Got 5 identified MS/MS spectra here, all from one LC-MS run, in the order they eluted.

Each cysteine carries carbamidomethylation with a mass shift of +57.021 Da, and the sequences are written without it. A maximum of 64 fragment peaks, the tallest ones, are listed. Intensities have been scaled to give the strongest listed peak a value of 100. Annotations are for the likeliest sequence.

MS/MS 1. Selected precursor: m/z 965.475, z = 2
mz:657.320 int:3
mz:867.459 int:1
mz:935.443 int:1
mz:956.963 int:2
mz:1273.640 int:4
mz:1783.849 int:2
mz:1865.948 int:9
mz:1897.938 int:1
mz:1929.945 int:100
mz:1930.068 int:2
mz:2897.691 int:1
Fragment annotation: parent 1929.945, y10 1273.640, b7 657.320, b16 1783.849, parent-NH3²⁺ 956.963, b9 867.459, y7 935.443
Top candidate: LGQSEAAPLQHNM(ox)NIYK (probable, 90%)
Calculated mass: 1928.9414 Da

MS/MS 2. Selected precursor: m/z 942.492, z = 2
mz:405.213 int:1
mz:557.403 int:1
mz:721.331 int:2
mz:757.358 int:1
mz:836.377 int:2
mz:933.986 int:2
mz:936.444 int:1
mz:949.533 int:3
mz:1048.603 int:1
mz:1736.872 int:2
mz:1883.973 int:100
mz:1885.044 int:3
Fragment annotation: parent 1883.973, y8 949.533, parent-NH3²⁺ 933.986, b7 836.377, y9 1048.603, y5 557.403, b3 405.213
Top candidate: FKETTDNVYNDIALLK (probable, 90%)
Calculated mass: 1882.9676 Da

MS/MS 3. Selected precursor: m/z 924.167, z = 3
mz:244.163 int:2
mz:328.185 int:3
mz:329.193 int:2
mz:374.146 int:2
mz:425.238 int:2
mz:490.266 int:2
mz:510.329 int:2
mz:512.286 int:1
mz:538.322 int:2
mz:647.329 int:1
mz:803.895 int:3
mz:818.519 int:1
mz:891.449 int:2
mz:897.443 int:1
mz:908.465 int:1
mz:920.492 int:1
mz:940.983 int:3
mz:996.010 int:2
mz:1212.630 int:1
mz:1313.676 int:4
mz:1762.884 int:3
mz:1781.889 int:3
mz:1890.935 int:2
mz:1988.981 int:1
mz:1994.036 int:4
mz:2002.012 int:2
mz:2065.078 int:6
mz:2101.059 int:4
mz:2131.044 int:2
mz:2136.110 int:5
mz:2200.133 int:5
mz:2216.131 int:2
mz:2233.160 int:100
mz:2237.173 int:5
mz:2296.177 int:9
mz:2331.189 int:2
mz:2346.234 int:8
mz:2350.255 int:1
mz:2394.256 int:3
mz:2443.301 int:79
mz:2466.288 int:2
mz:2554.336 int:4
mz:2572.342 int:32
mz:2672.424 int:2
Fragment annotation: y19 2233.160, y21 2443.301, y22 2572.342, y20 2346.234, y17 2065.078, y18 2136.110, y16 1994.036, y22-H2O 2554.336, y14 1781.889, y15²⁺ 940.983, b3 328.185, b5 538.322, b4 425.238, y2 244.163, a5 510.329, y19-NH3 2216.131, y14²⁺ 891.449, y7 920.492
Top candidate: VVEPLPAALVRPDTTYQYEWVVPK (probable, 90%)
Calculated mass: 2769.4742 Da

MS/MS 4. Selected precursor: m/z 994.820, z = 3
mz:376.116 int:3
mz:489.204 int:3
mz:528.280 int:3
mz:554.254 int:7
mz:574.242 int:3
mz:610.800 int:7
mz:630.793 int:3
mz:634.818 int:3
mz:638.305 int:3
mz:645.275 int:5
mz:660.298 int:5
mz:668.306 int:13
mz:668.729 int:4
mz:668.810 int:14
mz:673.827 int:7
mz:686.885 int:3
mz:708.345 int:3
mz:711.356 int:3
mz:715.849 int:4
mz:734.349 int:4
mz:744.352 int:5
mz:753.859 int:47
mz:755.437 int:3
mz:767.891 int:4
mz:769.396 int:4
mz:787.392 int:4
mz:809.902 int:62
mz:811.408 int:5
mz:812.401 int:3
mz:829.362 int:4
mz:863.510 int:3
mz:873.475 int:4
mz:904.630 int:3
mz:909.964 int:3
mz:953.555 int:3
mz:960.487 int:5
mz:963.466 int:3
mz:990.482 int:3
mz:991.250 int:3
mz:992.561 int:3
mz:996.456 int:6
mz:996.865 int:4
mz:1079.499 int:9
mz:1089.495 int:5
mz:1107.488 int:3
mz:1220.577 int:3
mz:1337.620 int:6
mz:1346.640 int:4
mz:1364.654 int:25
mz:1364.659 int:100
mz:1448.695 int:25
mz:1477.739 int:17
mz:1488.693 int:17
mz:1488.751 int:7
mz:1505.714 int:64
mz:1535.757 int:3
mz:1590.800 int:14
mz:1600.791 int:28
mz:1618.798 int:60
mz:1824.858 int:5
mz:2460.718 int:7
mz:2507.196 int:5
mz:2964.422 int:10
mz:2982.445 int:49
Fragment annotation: y12 1364.659, b14 1505.714, b15²⁺ 809.902, b15 1618.798, parent 2982.445, b15-H2O 1600.791, b13 1448.695, b14-NH3 1488.693, y13 1477.739, b12²⁺ 13C 668.810, a15 1590.800, b12²⁺ 668.306, a10 1079.499, b11²⁺ 610.800, y12-H2O²⁺ 673.827, b10²⁺ 554.254, b14-H2O²⁺ 744.352, b10-H2O 1089.495, b23 2507.196, b6 645.275, y6 734.349, y12-H2O 1346.640, b8-CH4SO 829.362, b13-H2O²⁺ 715.849, y14²⁺ 767.891, b10 1107.488, b5 574.242, b9-NH3²⁺ 489.204, b11 1220.577
Top candidate: NDKTDATM(ox)TILDIGLPTGFEVEETDLK (probable, 90%)
Calculated mass: 2981.4427 Da

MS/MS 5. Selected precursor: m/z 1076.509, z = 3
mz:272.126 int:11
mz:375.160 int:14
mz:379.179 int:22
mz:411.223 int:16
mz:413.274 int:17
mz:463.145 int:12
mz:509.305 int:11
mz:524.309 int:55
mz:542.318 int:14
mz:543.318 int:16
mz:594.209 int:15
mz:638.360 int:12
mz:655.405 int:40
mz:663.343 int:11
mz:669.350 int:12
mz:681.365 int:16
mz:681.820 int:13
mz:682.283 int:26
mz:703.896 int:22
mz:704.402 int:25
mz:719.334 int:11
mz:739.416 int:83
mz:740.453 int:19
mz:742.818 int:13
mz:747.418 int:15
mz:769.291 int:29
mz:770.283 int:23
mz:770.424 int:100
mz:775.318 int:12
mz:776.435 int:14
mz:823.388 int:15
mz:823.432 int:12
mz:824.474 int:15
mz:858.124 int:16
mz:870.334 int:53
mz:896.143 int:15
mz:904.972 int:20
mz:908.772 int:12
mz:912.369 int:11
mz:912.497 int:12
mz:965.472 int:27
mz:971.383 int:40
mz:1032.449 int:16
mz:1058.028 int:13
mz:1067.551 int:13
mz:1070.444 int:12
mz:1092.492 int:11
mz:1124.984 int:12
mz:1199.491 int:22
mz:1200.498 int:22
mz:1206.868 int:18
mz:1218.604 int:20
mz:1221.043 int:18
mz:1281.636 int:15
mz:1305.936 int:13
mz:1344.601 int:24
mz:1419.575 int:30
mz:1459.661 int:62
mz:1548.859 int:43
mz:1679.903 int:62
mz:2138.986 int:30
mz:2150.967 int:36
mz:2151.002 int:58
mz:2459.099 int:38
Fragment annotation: b7 770.424, b16 1679.903, b5-H2O 524.309, y7 870.334, b15 1548.859, y8 971.383, b6 655.405, y12 1419.575, y6 769.291, y10 13C 1200.498, y10 1199.491, y22-NH3²⁺ 1221.043, b4 413.274, b5 542.318, y9 1070.444, PINAL internal 509.305
Top candidate: VIVTEIDPINALQAAMEGYEVTTM(ox)DEACK (probable, 90%)
Calculated mass: 3226.5084 Da

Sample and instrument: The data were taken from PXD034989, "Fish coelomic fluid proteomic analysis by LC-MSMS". Proteolysis was carried out with trypsin. Instrument | timsTOF Pro.